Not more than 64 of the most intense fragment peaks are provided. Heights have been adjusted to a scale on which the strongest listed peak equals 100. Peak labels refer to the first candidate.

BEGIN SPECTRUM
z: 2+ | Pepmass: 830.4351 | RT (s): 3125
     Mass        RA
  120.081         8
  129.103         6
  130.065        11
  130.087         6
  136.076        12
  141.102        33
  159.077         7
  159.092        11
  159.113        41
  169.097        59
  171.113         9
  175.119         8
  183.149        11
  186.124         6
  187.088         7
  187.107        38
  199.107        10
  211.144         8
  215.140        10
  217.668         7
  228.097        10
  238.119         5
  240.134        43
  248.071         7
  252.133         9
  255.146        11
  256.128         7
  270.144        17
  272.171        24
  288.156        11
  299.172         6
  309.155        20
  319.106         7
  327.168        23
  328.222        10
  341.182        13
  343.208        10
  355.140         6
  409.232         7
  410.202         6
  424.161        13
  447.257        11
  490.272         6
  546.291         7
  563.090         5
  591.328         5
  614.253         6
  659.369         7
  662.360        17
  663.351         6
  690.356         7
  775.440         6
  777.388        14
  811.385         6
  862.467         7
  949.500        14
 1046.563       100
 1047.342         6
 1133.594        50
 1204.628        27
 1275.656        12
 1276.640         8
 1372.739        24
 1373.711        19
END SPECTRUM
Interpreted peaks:
120.081,immonium F
159.077,internal AS
159.113,a2
169.097,b2-H2O
171.113,internal TP-CO
175.119,y1
187.107,b2
199.107,internal TP
238.119,internal ASP-H2O
240.134,internal PAA
255.146,y2-NH3
256.128,internal ASP
270.144,b3-H2O
272.171,y2
288.156,b3
327.168,internal PAAS
341.182,internal TPAA
343.208,y3
490.272,y4
591.328,y5
662.360,y6
775.440,y7
862.467,y8
949.500,y9
1046.563,y10
1133.594,y11
1204.628,y12
1275.656,y13
1372.739,y14
Leading candidate: SVTPAASPSSLATFAPR
Match probability: 99%
Alternative assignments: none close
Mods: none
Molecular formula: C73H118N20O24
Calculated mass: 1658.8628 Da
Precursor error: -4.3 ppm
Explained intensity: 65%
Bond coverage: 15 of 16
From protein: Uncharacterized protein (PROFUN_00855, A0A2P6P050)
Observed mass: 1658.856 Da
Stretches of unproven order: S1-V2

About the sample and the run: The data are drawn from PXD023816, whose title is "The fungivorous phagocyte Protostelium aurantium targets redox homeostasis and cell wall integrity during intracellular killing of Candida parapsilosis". The study's record names Lodderomyces parapsilosis and Planoprotostelium fungivorum. Recorded for this sample: material: amoeba trophozoite cytoplasmic granules; medium: 2 mM phosphate buffer with Candida parapsilosis as food; extract: 2% acetic acid extract of membrane pellet, 10 kDa concentrated. Protease for the digest: trypsin. Acquisition was done on Q Exactive HF.